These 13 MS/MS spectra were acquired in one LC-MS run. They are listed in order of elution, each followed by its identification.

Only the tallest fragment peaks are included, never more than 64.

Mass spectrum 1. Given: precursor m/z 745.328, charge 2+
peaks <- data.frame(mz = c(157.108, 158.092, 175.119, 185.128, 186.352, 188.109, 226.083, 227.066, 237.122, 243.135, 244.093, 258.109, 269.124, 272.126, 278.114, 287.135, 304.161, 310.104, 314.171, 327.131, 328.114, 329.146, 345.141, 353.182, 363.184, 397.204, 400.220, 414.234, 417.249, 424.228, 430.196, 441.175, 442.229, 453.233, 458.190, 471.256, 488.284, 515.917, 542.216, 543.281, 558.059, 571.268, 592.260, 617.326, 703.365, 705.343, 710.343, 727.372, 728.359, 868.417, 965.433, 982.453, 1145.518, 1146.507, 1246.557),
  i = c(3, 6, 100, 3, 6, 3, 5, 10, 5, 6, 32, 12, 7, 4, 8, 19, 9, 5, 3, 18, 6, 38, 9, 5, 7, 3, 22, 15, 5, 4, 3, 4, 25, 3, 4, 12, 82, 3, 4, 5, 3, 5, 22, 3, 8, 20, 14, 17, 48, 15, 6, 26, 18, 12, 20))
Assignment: DQTYNYINDSEK
Chance of being right: 99%
Explained peaks: 244.09 b2, 982.45 y8, 592.26 y5, 1246.56 y10, 705.34 y6, 327.13 b3-H2O, 1145.52 y9, 868.42 y7, 227.07 b2-NH3, 345.14 b3, 363.18 y3, 328.11 b3-NH3, 965.43 y8-NH3, 226.08 b2-H2O, 441.18 int YNY, 430.20 int INDS

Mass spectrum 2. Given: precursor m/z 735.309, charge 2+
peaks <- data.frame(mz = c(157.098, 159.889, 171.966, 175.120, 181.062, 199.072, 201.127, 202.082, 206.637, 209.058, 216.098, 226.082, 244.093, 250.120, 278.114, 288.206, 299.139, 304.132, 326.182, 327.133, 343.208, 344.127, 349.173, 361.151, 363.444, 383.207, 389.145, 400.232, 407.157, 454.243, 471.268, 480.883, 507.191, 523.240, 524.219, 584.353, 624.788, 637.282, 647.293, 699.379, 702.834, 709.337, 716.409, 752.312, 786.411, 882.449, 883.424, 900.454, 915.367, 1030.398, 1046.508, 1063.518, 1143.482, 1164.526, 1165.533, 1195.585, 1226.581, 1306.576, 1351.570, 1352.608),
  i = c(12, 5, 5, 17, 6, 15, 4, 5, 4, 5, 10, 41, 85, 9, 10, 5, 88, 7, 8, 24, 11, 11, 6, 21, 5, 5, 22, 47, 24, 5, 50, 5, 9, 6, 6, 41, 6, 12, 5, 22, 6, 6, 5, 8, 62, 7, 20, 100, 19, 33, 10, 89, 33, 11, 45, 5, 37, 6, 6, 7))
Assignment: YYIDYDNSSSDK
Chance of being right: 99%
Explained peaks: 299.14 a2, 1030.40 y9, 1143.48 y10, 327.13 b2, 915.37 y8, 637.28 y6, 507.19 y9-NH3^2, 752.31 y7, 349.17 y3, 523.24 y5

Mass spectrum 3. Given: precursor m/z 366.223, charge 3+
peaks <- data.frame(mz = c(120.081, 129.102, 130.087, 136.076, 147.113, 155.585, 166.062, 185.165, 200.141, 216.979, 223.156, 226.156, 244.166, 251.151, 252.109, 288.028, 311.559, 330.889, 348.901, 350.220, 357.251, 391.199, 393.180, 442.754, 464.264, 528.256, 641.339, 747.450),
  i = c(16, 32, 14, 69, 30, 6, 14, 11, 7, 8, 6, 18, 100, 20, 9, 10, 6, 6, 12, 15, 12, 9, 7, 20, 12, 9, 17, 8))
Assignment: VIHNLYIPK
Chance of being right: 99%
Explained peaks: 244.17 y2, 136.08 imm Y, 129.10 y1-H2O, 147.11 y1, 442.75 y7^2, 251.15 int IH, 226.16 y2-H2O, 350.22 b3, 130.09 y1-NH3, 464.26 b4, 357.25 y3, 185.17 a2, 528.26 int HNLY, 391.20 int NLY, 252.11 int HN, 747.45 y6, 223.16 int IH-CO

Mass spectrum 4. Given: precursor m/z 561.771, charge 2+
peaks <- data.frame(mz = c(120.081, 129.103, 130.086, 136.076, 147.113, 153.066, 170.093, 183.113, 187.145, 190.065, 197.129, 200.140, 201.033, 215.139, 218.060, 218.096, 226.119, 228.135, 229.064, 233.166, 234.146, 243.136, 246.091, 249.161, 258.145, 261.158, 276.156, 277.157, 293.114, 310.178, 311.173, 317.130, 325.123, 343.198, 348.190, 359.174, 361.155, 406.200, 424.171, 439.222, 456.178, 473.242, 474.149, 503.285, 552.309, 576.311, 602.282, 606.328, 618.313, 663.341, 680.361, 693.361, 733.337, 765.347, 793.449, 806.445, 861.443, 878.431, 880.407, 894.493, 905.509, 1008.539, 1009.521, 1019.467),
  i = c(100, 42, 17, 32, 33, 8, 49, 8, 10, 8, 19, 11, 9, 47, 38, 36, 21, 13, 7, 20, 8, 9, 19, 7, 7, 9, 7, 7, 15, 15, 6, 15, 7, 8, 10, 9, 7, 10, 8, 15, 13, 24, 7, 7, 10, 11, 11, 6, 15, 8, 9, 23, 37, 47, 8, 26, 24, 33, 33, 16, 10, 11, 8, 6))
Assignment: ELFDDENIK
Chance of being right: 99%
Explained peaks: 120.08 imm F, 215.14 a2, 129.10 y1-H2O, 733.34 y6, 147.11 y1, 880.41 y7, 130.09 y1-NH3, 618.31 y5, 243.14 b2, 503.29 y4, 474.15 int DDEN
Apparently also in the isolation window: INTLQIYEK/2 at m/z 561.32, with 228.14 b2, 276.16 y2, 439.22 y3, 552.31 y4, 680.36 y5, 793.45 y6, 894.49 y7, 1008.54 y8

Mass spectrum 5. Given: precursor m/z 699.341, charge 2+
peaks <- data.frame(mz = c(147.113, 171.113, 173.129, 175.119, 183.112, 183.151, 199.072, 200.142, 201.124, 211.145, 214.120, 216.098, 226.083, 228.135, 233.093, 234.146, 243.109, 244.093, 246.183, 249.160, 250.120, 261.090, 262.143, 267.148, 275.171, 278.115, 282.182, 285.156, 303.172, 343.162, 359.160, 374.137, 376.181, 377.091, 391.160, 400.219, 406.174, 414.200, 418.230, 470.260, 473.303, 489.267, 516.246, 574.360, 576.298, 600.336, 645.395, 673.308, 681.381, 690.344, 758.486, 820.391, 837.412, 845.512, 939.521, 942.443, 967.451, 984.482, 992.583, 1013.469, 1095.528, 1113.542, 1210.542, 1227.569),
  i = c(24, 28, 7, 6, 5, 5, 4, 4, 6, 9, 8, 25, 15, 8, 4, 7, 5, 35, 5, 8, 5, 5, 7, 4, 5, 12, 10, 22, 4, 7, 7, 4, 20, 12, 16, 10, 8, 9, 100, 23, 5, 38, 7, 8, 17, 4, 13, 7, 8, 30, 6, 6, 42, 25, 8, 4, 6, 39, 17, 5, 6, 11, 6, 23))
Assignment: AVNEFFNSLNDK
Chance of being right: 99%
Explained peaks: 837.41 y7, 984.48 y8, 489.27 y4, 244.09 int NE, 690.34 y6, 171.11 b2, 216.10 int NE-CO, 147.11 y1, 1227.57 y10, 285.16 b3, 376.18 y3, 576.30 y5, 391.16 int NEF, 226.08 int NE-H2O, 414.20 b4, 214.12 int VN, 228.14 int LN, 262.14 y2, 343.16 int VNE, 359.16 y3-NH3, 173.13 int SL-CO, 673.31 y6-NH3, 820.39 y7-NH3, 967.45 y8-NH3, 1095.53 y9-H2O, 201.12 int SL, 1210.54 y10-NH3, 183.11 int SL-H2O, 200.14 int LN-CO, 267.15 b3-H2O
Apparently also in the isolation window: YNQFSLATQVVK/2 at m/z 699.38, with 246.18 y2, 278.12 b2, 406.17 b3, 574.36 y5, 645.40 y6, 845.51 y8, 992.58 y9

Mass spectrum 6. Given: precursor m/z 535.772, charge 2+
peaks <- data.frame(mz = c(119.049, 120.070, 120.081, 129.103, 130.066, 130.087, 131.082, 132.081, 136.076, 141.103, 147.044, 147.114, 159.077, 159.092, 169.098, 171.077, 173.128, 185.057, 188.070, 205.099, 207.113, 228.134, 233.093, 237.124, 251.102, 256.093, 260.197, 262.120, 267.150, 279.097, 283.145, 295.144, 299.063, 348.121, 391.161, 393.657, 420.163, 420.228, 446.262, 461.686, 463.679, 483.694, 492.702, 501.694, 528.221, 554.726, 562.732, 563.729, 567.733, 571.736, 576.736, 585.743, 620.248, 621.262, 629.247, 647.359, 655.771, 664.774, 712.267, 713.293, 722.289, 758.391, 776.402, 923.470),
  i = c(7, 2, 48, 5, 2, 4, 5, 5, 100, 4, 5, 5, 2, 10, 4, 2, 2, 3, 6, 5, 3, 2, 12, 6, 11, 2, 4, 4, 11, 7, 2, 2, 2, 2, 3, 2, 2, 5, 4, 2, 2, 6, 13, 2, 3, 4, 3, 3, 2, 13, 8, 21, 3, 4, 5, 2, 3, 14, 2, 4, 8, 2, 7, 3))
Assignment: FFENIC[Carbamidomethyl]LK
Chance of being right: 99%
Explained peaks: 120.08 imm F, 267.15 a2, 776.40 y6, 147.11 y1, 129.10 y1-H2O, 420.23 y3, 130.09 y1-NH3, 260.20 y2, 923.47 y7, 391.16 int FEN, 647.36 y5, 758.39 y6-H2O, 295.14 b2

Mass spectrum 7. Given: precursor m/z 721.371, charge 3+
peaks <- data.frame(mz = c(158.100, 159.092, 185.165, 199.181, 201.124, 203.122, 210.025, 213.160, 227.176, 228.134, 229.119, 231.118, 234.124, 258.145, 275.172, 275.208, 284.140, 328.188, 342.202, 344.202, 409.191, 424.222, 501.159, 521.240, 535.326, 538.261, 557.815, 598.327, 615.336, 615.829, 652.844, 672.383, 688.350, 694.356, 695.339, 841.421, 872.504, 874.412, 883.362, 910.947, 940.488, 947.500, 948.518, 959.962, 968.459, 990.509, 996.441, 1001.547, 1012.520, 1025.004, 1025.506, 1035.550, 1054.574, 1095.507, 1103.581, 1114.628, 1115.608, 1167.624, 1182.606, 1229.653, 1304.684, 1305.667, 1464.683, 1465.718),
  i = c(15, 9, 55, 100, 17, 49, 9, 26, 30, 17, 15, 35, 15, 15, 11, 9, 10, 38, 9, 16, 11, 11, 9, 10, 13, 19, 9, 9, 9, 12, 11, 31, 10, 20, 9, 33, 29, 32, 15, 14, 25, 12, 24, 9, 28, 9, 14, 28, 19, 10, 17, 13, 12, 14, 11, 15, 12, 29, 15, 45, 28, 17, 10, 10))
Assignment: ILDDSNSIHNLVFGVNNYK
Chance of being right: 99%
Explained peaks: 199.18 a2, 841.42 y7, 227.18 b2, 1167.62 y10, 1304.68 y11, 968.46 y17^2, 940.49 y8, 694.36 y6, 538.26 y4, 1025.51 y18^2 isotope, 910.95 y16^2, 652.84 y11^2, 424.22 y3, 1025.00 y18^2, 521.24 y4-NH3, 342.20 b3, 959.96 y17-NH3^2
Apparently also in the isolation window: VLDLESIHFIQK/2 at m/z 721.41, with 213.16 b2, 275.17 y2, 328.19 b3, 535.33 y4, 672.38 y5, 872.50 y7, 1001.55 y8, 1114.63 y9, 1229.65 y10

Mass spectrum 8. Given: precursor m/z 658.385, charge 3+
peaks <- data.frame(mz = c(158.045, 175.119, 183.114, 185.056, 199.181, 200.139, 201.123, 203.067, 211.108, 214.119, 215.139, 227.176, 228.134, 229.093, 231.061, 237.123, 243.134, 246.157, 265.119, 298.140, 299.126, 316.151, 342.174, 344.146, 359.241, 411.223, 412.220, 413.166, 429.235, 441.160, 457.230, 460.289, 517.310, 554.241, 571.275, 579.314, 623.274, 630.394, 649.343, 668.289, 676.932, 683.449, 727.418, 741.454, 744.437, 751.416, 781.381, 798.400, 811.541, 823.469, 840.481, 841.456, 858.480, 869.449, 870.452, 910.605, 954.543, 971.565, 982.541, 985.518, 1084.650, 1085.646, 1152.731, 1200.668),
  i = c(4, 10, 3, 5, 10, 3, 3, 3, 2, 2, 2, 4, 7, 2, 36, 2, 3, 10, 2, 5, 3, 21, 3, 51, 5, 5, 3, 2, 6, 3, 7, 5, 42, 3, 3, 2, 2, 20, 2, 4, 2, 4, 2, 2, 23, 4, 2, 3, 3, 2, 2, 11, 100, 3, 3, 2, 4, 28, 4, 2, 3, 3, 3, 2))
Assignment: LNTYESIELVKPVVLQK
Chance of being right: 90%
Explained peaks: 228.13 b2, 683.45 y6, 200.14 a2, 811.54 y7, 1152.73 y10, 211.11 b2-NH3, 910.61 y8, 741.45 y13^2, 676.93 y12^2

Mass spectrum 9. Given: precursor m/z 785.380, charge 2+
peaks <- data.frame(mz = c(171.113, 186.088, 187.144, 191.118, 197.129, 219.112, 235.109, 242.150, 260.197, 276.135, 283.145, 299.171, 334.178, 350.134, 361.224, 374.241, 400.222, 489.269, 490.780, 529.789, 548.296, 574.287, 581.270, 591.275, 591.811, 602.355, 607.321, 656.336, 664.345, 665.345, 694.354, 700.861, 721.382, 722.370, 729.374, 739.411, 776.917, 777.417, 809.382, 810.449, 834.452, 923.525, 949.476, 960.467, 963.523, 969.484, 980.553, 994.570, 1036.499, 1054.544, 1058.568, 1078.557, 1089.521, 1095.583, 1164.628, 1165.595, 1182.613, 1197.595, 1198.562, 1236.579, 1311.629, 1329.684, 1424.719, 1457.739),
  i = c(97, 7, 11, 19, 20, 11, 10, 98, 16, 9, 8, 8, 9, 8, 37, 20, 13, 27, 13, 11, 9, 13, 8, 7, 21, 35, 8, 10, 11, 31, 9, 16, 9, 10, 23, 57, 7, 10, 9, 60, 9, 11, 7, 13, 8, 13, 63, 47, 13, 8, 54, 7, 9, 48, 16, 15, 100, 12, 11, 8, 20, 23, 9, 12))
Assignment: LGYFESAIDYYTK
Chance of being right: 90%
Explained peaks: 171.11 b2, 960.47 y8, 574.29 y4, 334.18 b3, 1089.52 y9, 1236.58 y10

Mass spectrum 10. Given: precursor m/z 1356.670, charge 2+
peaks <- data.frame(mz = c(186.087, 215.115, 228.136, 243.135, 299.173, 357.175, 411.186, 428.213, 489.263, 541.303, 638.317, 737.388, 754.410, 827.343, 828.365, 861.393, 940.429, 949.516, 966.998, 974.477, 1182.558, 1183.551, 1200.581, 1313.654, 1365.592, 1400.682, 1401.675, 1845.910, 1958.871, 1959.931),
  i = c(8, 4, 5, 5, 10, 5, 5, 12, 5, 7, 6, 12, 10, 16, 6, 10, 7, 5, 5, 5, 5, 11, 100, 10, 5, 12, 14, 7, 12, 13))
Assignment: ANIELNVNTDDISIPEINEEDINK
Chance of being right: 90%
Explained peaks: 1200.58 y10, 1401.68 y12 isotope, 737.39 b7-NH3, 428.21 b4, 1400.68 y12, 1183.55 y10-NH3, 299.17 b3, 754.41 b7, 861.39 y7, 1313.65 y11, 186.09 b2, 541.30 b5, 638.32 b6-NH3, 974.48 y8, 357.18 int NIE, 489.26 y4, 243.14 int IE, 1182.56 y10-H2O, 411.19 b4-NH3

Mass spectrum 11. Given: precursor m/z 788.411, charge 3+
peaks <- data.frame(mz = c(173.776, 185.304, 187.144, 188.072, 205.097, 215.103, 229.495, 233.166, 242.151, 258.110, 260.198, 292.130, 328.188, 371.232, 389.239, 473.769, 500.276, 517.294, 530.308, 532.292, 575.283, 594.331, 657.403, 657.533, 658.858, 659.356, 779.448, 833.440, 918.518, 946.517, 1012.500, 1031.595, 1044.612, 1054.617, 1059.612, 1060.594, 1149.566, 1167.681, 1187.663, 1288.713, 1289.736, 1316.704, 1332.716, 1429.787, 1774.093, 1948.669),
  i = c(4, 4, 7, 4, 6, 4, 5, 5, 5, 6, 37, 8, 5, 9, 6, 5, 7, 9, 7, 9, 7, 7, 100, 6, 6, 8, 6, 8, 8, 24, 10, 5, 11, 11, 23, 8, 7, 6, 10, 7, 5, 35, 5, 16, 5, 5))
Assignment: YVNFC[Carbamidomethyl]HIIEQLDILDSQKK
Chance of being right: 90%
Explained peaks: 1316.70 y11, 946.52 y8, 1059.61 y9, 1429.79 y12, 1187.66 y10, 659.36 y11^2 isotope, 594.33 y10^2, 530.31 y9^2, 658.86 y11^2, 473.77 y8^2

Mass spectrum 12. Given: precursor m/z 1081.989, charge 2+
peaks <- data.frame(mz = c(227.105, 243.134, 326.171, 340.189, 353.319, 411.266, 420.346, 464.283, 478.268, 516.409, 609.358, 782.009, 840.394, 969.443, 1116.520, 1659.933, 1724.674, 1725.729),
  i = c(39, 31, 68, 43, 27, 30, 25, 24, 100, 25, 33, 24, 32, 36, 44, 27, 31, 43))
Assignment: IPEVFDC[Carbamidomethyl]WFESGSMPYAK
Chance of being right: 90%
Explained peaks: 478.27 y4, 326.17 int PEV, 1116.52 y10, 340.19 b3, 227.11 int PE, 969.44 y9, 840.39 y8

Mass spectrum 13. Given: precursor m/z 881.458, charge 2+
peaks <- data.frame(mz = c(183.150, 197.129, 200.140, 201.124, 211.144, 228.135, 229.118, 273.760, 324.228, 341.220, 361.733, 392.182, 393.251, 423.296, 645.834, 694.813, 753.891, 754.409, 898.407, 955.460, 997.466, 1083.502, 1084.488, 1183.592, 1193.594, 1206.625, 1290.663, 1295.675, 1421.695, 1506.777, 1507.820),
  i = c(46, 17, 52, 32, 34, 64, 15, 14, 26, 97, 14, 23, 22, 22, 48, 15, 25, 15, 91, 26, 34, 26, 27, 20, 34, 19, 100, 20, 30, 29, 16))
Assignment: NLIMPPVVPFNDMFK
Chance of being right: 90%
Explained peaks: 1290.66 y11, 341.22 b3, 898.41 y7, 228.14 b2, 200.14 a2, 645.83 y11^2, 997.47 y8, 1193.59 y10, 1421.70 y12, 393.25 int PPVV, 197.13 int PV

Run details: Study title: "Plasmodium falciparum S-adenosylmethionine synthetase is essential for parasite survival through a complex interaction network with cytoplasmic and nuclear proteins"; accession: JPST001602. The study characterises S-adenosylmethionine synthetase (PfSAMS) of Plasmodium falciparum with a conditional knockdown and proximity-dependent biotin identification (BioID). Parasite lines expressing PfSAMS fused to GFP-BirA were biotin-labelled, and biotinylated proteins from schizonts or gametocytes were enriched on streptavidin and compared with controls to define the PfSAMS interaction network. Experimental condition: organism: Plasmodium falciparum; strain: NF54; extract: streptavidin pull-down of biotinylated proteins; method: nanoLC-MS/MS Orbitrap Exploris 480 DDA positive mode. The proteins were cleaved with trypsin. Fragmentation used: HCD.